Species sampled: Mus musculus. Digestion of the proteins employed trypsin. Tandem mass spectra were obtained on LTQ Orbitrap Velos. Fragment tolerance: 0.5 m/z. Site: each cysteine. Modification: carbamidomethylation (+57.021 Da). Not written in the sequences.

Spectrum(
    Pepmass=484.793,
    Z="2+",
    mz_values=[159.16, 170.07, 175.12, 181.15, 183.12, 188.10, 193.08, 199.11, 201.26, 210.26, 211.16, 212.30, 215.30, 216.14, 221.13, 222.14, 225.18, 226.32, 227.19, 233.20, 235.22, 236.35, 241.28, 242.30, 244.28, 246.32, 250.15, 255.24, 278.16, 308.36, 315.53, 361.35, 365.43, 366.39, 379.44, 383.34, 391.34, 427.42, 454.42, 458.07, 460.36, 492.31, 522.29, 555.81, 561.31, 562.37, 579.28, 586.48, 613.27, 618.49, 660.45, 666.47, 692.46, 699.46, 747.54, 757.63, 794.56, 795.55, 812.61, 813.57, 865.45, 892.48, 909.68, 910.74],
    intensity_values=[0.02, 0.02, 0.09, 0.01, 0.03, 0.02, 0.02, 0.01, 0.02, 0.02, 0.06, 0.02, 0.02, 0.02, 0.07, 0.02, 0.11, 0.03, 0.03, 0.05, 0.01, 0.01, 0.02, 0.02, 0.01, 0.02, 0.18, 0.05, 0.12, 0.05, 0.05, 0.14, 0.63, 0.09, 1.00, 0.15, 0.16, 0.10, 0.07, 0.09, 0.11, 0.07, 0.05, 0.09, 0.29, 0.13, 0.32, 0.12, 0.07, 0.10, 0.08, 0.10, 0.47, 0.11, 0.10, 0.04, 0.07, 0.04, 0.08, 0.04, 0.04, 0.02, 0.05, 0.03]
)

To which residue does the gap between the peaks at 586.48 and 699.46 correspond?
The residue matching the gap of 112.98 is leucine or isoleucine (L/I), residue mass 113.08.

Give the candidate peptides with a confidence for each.
RLLPWQR (firm, 98%)

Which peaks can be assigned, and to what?
m/z 365.43: b3-H2O
m/z 383.34: b3
m/z 586.48: y4
m/z 699.46: y5
m/z 666.47: b5
m/z 175.12: y1
m/z 812.61: y6
m/z 794.56: b6
m/z 813.57: y6 isotope
m/z 242.30: a2
m/z 159.16: imm(W)

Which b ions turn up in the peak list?
b3, b5 and b6.